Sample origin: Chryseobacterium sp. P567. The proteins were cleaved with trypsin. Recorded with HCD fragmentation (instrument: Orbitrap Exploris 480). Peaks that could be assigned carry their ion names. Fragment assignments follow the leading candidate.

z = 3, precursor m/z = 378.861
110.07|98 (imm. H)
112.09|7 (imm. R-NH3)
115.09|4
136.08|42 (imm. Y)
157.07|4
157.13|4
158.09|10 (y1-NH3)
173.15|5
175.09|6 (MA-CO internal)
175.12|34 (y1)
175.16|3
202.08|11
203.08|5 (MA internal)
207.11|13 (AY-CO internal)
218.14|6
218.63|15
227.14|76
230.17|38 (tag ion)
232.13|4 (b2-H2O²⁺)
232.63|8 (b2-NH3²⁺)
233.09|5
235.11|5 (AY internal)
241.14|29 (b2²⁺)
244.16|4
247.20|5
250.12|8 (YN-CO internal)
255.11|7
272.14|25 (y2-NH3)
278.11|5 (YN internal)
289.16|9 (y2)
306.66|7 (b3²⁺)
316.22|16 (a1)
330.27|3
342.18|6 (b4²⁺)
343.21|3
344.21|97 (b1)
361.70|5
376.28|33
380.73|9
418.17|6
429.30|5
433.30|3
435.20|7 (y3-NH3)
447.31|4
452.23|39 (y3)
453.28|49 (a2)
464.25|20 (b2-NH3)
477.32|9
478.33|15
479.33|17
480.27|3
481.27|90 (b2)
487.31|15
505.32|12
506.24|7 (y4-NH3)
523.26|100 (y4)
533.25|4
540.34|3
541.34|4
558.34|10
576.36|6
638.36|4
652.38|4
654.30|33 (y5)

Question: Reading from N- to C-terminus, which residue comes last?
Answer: Arginine (R).

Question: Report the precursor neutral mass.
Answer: Take the m/z, subtract 1.00728, multiply what remains by 3, and you get 1133.561 Da.

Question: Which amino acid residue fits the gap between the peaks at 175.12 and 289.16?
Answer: A difference of 114.04 is observed; it matches asparagine (N), residue mass 114.04.

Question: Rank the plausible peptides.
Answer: [TMT6plex]-NHMAYNR
Posterior probability: 99%

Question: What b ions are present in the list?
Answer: b1, b2, b3 and b4.

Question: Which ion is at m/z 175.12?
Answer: The peak at m/z 175.12 comes from y1, that is, the last residue (R), charge 1+.